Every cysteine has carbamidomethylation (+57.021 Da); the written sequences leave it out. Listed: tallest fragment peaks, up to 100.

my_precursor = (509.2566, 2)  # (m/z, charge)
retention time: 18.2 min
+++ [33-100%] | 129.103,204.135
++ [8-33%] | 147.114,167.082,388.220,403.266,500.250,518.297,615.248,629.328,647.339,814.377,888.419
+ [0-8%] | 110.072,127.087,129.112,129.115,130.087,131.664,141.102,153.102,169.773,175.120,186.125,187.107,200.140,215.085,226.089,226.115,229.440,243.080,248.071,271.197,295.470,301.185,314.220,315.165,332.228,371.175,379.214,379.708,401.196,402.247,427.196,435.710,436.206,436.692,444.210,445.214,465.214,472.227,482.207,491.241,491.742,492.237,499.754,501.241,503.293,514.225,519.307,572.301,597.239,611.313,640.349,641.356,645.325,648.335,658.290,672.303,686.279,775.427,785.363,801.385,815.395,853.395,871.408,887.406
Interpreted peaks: y1-H2O (129.103), y1-NH3 (130.087), y1 (147.114), y2-H2O (186.125), y2-NH3 (187.107), AK internal (200.140), y2 (204.135), a2 (215.085), b2 (243.080), y3-H2O (314.220), y6-H2O^2+ (315.165), y3 (332.228), b3 (371.175), y7-H2O^2+ (379.214), y7-NH3^2+ (379.708), y7^2+ (388.220), y4 (403.266), b8-H2O^2+ (427.196), b8^2+ (436.206), KEDA internal (444.210), b4-H2O (482.207), prec-H2O^2+ (500.250), y5 (518.297), b5-H2O (597.239), b5 (615.248), y6-H2O (629.328), y6 (647.339), a6 (658.290), b6 (686.279), y7 (775.427), b7 (814.377), b8-H2O (853.395), b8 (871.408)
Top candidate: (-17.03)-QMKEDAKGK
Certainty: firm
Modifications: cyclisation to pyroglutamate on the N-terminus
Cleavages seen: 7 of 8
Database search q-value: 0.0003
Protein: Calglandulin (TNNC2, A0A6J0URS6)
Protein positions: 160-168
Taxon: Pogona vitticeps
Measured neutral mass: 1016.499 Da
Order not shown by the fragments: Q1-M2

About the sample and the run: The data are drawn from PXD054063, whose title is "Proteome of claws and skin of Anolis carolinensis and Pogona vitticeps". Species listed for the study: Anolis carolinensis and Pogona vitticeps. The proteins had been digested by trypsin. How were the spectra acquired? On Orbitrap Exploris 480, using HCD.